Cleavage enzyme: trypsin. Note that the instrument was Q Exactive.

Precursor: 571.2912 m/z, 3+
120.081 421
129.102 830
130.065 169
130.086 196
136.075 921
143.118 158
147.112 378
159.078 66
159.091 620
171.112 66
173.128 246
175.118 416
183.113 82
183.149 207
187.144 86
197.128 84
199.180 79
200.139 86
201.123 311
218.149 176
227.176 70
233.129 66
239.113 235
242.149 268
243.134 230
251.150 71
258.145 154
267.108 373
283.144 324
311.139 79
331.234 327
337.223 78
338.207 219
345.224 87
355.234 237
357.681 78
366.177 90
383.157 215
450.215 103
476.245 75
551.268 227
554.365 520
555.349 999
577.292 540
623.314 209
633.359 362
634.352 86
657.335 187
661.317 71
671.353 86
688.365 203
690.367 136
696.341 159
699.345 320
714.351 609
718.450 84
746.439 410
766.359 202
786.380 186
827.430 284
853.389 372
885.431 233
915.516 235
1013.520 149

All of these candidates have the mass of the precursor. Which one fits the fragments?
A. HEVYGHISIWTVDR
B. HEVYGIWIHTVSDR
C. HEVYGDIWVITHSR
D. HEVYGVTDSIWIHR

Candidate B. Matches (b and y ions) = 3 for A, 11 for B, 4 for C and 5 for D.

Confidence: 0.99
Marked peaks:
mz,ion
175.118,y1
476.245,y4
577.292,y5
714.351,y6
357.681,y6^2+
827.430,y7
1013.520,y8
267.108,b2
366.177,b3
699.345,b6
885.431,b7
696.341,y6-H2O
239.113,a2
671.353,a6
136.075,imm Y
159.091,imm W